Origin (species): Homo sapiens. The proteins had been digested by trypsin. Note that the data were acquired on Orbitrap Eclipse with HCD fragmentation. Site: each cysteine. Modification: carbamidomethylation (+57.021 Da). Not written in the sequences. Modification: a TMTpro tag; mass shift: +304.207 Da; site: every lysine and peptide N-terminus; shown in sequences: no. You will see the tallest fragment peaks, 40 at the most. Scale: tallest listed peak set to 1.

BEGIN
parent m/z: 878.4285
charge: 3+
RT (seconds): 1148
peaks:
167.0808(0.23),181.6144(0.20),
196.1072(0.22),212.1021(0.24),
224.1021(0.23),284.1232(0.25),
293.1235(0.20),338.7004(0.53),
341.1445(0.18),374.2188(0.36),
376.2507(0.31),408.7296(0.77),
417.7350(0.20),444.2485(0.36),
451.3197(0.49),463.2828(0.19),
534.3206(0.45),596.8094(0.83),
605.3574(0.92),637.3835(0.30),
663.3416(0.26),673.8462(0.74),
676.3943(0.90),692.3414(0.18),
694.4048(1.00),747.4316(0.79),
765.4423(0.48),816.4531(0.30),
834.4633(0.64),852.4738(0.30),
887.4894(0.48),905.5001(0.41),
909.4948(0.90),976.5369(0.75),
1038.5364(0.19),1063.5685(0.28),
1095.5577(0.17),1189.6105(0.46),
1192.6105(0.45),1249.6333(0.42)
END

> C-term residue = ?
The residue is lysine (K).

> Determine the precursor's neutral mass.
2632.264 Da, found by subtracting 1.00728 from the m/z and multiplying the difference by 3.

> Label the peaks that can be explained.
451.3197  y_1 +K
637.3835  y_3 +GE
694.4048  y_4 +G
765.4423  y_5 +A
852.4738  y_6 +S
909.4948  y_7 +G
1038.5364  y_8 +E
1095.5577  y_9 +G
1192.6105  y_10 +P
596.8094  y_10++
1249.6333  y_11 +G
673.8462  y_12++ +P
376.2507  b_1 +A
463.2828  b_2 +S
534.3206  b_3 +A
605.3574  b_4 +A
676.3943  b_5 +A
747.4316  b_6 +A
834.4633  b_7 +S
905.5001  b_8 +A
976.5369  b_9 +A
1063.5685  b_10 +S
338.7004  y_4-H2O++
374.2188  y_5-H2O++
417.7350  y_6-H2O++
816.4531  b_7-H2O
887.4894  b_8-H2O
1189.6105  b_12-H3PO4
212.1021  internal GPG
284.1232  internal PGE
341.1445  internal GPGE

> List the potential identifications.
ASAAAASAASGS[+79.9663]PGPGEGSAGGEK
Match probability: 95%